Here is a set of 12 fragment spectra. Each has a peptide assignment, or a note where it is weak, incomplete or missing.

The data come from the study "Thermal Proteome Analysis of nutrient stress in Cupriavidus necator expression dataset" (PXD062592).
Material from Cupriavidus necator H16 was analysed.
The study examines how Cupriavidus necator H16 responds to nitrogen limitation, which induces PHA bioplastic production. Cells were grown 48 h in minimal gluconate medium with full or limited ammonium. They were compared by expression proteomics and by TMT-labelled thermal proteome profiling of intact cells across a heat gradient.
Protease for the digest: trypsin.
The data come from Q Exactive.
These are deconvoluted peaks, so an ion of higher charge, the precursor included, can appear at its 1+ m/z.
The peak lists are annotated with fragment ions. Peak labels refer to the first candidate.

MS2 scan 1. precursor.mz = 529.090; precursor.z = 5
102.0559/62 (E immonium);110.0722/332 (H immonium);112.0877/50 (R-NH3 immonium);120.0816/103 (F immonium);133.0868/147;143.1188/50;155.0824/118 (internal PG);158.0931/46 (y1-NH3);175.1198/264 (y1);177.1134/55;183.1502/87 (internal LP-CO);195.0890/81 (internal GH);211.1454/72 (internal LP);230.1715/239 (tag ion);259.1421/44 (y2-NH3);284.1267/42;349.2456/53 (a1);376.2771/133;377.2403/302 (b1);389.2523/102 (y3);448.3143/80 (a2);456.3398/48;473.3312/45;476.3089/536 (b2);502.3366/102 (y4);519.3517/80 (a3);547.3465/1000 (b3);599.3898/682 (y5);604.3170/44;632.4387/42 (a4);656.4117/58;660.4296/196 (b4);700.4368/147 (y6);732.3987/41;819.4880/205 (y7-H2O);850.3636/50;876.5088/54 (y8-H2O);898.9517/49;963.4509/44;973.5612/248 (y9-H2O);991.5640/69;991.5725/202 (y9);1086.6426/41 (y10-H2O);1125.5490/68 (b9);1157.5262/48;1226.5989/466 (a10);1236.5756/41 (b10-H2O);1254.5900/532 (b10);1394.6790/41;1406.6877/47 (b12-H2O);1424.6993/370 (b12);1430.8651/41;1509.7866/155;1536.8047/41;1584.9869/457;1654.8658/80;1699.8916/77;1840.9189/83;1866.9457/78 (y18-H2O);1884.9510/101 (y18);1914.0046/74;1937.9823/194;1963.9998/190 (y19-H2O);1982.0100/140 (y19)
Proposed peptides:
- [TMT6plex]-FVALPGESGELGILPGHTPLITR plus a calcium ion in place of two protons (+37.947 Da), site not determined: 90%

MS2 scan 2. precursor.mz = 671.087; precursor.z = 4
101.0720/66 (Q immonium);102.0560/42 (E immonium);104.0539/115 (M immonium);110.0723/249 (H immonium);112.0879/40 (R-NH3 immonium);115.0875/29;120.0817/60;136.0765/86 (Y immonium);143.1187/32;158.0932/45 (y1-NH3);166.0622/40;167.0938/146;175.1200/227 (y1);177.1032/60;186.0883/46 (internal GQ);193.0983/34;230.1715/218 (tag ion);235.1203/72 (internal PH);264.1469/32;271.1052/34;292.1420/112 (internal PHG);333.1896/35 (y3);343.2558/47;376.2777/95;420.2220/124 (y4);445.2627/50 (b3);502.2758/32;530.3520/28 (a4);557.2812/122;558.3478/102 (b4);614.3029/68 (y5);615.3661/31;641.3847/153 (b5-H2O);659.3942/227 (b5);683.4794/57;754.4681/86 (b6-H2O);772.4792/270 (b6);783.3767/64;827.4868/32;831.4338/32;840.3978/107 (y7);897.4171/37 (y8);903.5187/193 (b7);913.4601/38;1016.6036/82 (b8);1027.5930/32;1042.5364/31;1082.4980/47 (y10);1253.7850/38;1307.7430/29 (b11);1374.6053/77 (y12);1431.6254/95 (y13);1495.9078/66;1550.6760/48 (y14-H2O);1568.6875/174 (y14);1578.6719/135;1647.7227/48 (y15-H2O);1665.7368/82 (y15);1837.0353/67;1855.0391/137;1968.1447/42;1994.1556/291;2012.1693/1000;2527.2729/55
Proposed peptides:
- [TMT6plex]-ASGLTLMLPHGYEGQGPEH[Carbamidomethyl]SSAR: 70%

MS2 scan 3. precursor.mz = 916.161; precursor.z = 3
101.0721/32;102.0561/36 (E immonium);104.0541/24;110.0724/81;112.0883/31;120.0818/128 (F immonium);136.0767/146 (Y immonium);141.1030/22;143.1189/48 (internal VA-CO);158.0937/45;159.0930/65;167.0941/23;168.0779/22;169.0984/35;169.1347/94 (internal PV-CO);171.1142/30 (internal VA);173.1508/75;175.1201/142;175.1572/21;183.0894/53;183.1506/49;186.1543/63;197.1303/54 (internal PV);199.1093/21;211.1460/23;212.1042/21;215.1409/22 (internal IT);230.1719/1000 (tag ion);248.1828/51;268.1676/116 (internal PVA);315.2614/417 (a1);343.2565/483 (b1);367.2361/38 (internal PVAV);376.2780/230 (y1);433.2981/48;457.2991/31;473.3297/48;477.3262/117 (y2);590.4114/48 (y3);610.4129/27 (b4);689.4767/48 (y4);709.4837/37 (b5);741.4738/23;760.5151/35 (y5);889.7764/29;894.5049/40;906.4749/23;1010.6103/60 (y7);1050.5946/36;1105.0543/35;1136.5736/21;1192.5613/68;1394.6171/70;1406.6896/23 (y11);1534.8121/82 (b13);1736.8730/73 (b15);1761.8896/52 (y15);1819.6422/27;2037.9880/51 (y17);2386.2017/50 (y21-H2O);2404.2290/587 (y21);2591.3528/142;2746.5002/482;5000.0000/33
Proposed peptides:
- [TMT6plex]-IPVAVFEGINAGDSDYSAVITK[TMT6plex] with a sodium ion in place of a proton (+21.982 Da); the site is not settled: 90%

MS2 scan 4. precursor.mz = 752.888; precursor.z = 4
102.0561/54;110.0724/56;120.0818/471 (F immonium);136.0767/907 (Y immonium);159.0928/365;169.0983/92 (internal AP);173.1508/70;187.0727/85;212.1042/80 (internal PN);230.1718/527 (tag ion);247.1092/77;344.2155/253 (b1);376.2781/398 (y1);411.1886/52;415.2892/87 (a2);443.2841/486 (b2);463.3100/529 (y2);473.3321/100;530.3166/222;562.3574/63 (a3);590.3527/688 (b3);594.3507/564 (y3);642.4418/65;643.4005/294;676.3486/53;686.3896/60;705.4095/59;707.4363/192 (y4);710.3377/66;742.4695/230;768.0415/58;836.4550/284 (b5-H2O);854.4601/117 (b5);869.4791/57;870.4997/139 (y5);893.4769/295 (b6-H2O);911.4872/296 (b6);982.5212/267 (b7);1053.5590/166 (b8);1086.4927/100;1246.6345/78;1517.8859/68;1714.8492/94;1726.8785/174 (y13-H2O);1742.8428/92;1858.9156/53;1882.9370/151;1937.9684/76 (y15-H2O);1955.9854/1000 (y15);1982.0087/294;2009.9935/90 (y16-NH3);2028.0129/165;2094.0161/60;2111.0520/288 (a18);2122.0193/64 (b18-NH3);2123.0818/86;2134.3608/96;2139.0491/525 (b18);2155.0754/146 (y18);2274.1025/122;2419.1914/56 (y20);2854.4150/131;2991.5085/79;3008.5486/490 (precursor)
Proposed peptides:
- [TMT6plex]-NVFYTGAAPNQQAIPAVEYLMSK[TMT6plex] with a calcium ion in place of two protons (+37.947 Da); the site is not settled: 90%

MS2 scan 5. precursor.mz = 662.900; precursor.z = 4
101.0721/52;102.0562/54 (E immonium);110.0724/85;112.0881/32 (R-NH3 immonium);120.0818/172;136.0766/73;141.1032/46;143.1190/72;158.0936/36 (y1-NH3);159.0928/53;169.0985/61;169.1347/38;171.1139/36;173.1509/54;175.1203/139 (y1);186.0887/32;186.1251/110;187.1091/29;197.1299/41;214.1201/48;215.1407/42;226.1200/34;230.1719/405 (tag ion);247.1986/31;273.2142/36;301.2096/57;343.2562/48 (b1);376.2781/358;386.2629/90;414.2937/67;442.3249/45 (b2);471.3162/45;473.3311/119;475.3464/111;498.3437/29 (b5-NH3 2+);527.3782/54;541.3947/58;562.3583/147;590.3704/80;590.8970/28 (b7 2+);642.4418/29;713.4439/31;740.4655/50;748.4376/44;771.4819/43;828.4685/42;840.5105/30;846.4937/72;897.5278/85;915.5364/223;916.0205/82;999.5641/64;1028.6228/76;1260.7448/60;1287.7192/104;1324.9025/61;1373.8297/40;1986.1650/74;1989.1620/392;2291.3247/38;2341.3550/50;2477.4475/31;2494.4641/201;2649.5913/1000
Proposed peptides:
- [TMT6plex]-LVRK[TMT6plex]GPALEEAK[TMT6plex]PEGGPGR: 25%

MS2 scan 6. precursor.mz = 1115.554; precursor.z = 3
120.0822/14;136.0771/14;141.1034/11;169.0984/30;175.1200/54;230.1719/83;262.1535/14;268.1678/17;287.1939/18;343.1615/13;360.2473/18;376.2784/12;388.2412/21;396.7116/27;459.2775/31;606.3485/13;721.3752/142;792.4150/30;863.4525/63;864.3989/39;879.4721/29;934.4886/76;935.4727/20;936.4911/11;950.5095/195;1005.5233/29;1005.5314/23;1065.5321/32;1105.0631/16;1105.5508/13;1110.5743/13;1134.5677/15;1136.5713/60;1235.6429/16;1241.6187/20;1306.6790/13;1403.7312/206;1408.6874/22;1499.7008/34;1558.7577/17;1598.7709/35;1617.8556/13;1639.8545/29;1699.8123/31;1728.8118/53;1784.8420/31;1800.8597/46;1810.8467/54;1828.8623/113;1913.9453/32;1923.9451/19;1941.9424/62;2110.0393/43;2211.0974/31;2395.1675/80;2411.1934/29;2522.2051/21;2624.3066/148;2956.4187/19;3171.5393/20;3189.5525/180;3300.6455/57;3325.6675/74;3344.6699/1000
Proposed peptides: unidentified

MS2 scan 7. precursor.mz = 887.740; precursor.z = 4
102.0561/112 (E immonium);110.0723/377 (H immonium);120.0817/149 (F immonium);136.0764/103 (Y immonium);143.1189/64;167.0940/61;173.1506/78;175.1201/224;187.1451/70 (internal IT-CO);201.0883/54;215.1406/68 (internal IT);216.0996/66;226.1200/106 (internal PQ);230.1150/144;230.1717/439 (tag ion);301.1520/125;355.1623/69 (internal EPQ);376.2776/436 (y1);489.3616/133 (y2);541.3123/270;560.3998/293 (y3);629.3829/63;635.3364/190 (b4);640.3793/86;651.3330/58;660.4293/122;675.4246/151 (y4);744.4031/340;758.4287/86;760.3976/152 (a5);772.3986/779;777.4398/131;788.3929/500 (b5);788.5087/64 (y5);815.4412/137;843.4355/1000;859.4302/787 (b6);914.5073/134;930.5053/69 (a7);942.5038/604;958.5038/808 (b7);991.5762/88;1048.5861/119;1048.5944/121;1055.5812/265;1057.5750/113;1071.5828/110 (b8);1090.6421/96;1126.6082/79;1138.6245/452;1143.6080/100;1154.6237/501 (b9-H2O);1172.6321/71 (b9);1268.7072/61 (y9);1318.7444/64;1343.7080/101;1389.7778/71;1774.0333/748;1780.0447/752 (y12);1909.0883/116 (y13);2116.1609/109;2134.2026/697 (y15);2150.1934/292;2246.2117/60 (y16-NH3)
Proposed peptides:
- [TMT6plex]-GQYGH[Oxidation]AVITLEPQEPGK[TMT6plex]GFEFIDAIK[TMT6plex]: 40%
- [TMT6plex]-GQYGHAVITLEP[Oxidation]QEPGK[TMT6plex]GFEFIDAIK[TMT6plex]: 15%
- [TMT6plex]-GQYGHAVITLEPQEP[Oxidation]GK[TMT6plex]GFEFIDAIK[TMT6plex]: 10%
The doubt is over which residue is modified.

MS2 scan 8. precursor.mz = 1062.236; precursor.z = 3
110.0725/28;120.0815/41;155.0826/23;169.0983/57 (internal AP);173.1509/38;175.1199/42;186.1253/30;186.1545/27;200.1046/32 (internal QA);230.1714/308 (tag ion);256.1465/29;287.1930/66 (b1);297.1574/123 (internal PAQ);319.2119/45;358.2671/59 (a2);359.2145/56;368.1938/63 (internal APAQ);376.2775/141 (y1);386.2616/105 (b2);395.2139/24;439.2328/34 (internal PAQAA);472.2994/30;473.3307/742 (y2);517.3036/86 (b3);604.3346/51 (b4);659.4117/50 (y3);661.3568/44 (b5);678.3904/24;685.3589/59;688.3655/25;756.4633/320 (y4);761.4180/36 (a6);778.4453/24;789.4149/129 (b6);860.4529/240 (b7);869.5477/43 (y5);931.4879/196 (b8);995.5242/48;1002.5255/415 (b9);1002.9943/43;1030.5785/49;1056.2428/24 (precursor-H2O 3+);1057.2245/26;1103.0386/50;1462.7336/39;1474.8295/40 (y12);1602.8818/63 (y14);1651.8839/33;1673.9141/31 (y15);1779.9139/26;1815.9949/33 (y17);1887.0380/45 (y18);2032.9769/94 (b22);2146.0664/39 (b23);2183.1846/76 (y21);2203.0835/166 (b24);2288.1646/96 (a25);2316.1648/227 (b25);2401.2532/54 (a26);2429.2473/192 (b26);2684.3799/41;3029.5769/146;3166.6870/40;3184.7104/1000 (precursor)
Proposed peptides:
- [TMT6plex]-GVMSGQAAAPAQAAAAGAGGGELGLLPWPK[TMT6plex] plus a sodium ion in place of a proton (+21.982 Da), site not determined: 90%

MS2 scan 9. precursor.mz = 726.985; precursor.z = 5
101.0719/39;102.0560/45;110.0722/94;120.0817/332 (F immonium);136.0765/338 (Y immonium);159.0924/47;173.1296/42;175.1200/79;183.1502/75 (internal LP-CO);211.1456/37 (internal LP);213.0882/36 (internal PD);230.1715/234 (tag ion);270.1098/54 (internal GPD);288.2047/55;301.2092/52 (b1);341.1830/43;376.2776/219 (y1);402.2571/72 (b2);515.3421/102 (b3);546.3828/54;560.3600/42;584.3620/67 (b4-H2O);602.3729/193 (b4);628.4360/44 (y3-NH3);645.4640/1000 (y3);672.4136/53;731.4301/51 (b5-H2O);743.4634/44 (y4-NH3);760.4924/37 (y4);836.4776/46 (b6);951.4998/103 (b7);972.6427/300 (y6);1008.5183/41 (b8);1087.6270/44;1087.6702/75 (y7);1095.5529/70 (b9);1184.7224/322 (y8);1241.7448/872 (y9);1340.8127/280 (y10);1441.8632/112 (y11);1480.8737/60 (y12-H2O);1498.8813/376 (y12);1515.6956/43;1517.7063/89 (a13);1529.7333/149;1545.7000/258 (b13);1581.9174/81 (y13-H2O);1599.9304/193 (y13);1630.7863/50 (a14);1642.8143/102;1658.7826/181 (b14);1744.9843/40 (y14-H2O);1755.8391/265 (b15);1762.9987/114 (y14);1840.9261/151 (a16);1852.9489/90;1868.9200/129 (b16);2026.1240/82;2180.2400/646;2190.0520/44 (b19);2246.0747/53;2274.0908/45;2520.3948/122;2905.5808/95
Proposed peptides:
- [TMT6plex]-ATLSFSDGSPSVELPIYTGTVGPDVIDIRK[TMT6plex] with a calcium ion in place of two protons (+37.947 Da); the site is not settled: 90%

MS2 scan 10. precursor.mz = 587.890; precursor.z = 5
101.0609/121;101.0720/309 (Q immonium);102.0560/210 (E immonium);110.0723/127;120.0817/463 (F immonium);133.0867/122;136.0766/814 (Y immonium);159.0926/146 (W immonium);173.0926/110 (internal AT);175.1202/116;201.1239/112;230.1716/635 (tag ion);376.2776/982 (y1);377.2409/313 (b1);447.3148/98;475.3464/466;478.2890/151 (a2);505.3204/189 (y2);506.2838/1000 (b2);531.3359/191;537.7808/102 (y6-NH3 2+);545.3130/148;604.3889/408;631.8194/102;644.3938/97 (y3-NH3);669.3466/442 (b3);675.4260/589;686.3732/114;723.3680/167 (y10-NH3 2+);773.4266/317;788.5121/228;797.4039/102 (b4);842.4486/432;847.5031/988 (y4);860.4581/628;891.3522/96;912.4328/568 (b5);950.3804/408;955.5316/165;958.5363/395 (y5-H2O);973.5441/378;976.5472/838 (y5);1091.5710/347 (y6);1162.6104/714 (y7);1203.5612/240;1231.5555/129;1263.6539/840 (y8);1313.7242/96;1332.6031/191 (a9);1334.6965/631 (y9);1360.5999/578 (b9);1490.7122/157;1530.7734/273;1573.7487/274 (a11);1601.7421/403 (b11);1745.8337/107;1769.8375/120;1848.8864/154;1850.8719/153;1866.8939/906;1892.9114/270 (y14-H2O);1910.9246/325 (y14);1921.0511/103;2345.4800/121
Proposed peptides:
- [TMT6plex]-FEYQDIPAELQATADEWREK[TMT6plex] with a calcium ion in place of two protons (+37.947 Da) (unlocalised): 90%

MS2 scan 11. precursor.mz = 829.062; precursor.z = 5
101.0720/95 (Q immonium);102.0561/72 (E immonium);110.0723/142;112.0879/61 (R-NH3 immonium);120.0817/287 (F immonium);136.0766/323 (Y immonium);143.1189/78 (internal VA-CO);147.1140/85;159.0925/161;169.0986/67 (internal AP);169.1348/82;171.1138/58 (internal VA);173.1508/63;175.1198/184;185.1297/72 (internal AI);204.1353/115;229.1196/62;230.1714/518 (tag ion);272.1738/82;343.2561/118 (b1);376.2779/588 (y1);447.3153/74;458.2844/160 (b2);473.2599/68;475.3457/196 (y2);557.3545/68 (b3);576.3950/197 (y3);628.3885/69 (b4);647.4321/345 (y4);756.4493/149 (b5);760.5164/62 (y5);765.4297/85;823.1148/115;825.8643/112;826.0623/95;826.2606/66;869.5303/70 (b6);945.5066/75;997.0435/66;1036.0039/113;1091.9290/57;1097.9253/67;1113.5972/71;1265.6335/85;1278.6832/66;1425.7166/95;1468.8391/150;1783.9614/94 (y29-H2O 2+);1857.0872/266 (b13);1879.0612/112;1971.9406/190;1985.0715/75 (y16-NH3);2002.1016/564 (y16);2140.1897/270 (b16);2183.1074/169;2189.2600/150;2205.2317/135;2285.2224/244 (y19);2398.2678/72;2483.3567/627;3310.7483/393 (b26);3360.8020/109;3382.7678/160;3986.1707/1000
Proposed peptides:
- [TMT6plex]-LDVAQISEISK[TMT6plex]VDAPDTFERPIYAGNAIATVK[TMT6plex] plus a sodium ion in place of a proton (+21.982 Da), site not determined: 40%

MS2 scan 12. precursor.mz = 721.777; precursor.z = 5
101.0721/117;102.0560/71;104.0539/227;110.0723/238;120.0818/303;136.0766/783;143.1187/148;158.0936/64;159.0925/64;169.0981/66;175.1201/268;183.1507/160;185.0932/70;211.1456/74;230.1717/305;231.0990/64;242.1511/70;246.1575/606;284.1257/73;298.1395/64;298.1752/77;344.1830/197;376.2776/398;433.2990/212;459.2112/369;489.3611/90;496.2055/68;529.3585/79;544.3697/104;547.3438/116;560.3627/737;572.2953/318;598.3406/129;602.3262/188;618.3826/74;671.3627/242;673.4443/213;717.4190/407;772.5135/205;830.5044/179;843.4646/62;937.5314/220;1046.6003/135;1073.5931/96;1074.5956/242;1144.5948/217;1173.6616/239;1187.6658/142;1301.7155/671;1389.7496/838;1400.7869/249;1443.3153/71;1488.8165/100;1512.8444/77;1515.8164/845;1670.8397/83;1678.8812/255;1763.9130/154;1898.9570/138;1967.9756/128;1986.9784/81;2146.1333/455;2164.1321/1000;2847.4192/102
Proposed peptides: unassigned